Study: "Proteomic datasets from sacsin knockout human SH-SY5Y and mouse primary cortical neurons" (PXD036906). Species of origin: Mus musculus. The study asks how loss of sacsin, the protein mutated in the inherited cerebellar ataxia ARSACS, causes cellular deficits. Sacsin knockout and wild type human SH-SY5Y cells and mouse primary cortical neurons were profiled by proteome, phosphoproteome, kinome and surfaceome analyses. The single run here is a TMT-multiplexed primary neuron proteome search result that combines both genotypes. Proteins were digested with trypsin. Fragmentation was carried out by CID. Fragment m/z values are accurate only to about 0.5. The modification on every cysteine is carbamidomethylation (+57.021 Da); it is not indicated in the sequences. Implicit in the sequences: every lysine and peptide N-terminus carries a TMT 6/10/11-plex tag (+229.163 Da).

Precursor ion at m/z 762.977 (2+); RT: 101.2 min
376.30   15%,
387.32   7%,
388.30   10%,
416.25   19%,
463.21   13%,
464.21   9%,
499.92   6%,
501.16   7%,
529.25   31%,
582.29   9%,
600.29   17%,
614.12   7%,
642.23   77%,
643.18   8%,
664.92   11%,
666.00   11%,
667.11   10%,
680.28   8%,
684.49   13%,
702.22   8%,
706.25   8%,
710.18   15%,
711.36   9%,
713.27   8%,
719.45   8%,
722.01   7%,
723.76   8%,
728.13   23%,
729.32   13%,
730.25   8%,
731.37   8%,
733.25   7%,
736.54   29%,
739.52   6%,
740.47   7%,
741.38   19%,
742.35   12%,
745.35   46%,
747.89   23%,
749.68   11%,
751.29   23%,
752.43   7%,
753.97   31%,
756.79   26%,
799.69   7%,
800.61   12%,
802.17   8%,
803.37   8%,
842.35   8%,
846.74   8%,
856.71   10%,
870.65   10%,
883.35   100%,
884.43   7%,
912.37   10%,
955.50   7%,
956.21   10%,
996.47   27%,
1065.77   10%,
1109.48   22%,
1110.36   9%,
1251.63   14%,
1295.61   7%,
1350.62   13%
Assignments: 883.35 is y8, 642.23 is b3, 529.25 is b2, 753.97 is p-H2O++, 996.47 is y9, 1109.48 is y10, 416.25 is b1, 1251.63 is b9, 1350.62 is b10, 388.30 is a1, 1110.36 is y10 isotope, 643.18 is b3 isotope, 884.43 is y8 isotope, 614.12 is a3, 501.16 is a2, 739.52 is b4
Match: WLIPISALQVR
Assignment confidence: 98%
Calculated monoisotopic mass: 1523.9391 Da | Intensity explained: 40% | Bonds covered: 6 of 10 | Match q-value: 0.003